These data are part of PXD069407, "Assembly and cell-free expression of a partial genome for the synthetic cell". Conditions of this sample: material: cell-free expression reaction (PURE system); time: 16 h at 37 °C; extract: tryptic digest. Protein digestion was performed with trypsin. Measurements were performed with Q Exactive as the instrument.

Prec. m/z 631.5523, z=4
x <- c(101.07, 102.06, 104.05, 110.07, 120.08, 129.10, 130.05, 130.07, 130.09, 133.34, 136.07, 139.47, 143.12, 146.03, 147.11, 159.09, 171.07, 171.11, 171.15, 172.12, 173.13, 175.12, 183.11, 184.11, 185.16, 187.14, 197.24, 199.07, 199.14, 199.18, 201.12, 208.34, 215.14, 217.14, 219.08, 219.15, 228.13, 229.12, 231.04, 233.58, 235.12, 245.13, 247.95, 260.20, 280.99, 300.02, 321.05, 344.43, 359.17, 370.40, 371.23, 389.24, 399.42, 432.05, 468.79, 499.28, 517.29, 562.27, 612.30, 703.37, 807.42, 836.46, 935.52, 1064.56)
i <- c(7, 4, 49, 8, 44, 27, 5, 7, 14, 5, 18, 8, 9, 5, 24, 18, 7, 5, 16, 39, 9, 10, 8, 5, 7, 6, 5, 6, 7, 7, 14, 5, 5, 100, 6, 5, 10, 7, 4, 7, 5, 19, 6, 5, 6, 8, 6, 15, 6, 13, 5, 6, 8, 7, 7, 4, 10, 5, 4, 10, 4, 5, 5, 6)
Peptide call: MLNPFTPHIC(+305.07)FTLWQELK
Probability correct: 0.35
Observed mass: 2522.180 Da
Peak annotations: Q immonium 101.07; E immonium 102.06; M immonium 104.05; H immonium 110.07; F immonium 120.08; y1-H2O 129.10; y1-NH3 130.09; y1 147.11; W immonium 159.09; internal TL-CO 187.14; internal TL 215.14; a2 217.14; internal LN 228.13; internal PH 235.12; b2 245.13; y2 260.20; b3 359.17; y3-H2O 371.23; y3 389.24; y4-H2O 499.28; y4 517.29; y5 703.37